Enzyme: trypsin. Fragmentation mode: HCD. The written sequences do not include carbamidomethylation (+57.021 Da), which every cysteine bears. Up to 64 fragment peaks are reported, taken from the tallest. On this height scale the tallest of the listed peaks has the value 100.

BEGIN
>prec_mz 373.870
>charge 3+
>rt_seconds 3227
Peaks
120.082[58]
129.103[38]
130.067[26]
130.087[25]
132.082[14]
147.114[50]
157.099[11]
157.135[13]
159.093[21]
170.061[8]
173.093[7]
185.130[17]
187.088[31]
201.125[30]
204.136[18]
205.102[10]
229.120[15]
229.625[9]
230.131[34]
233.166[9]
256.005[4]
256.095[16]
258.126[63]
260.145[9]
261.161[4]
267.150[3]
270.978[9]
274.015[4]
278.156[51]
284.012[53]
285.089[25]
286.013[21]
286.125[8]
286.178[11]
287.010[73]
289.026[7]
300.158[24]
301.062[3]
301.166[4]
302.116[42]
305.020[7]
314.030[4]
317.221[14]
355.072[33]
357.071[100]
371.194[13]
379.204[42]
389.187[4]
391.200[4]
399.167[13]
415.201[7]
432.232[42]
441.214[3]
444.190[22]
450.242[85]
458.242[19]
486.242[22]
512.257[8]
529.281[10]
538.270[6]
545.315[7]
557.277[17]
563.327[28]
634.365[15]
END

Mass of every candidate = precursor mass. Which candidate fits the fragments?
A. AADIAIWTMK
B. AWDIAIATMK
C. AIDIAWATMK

B
Count of matched b and y ions: 4 for A, 9 for B and 6 for C.

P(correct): 99%
Fragment annotation:
147.114,y1
278.156,y2
379.204,y3
450.242,y4
563.327,y5
634.365,y6
258.126,b2
486.242,b4
557.277,b5
129.103,y1-H2O
130.087,y1-NH3
260.145,y2-H2O
432.232,y4-H2O
545.315,y5-H2O
230.131,a2
458.242,a4
529.281,a5
286.178,internal IAT
300.158,internal DIA
415.201,internal WDI
159.093,imm W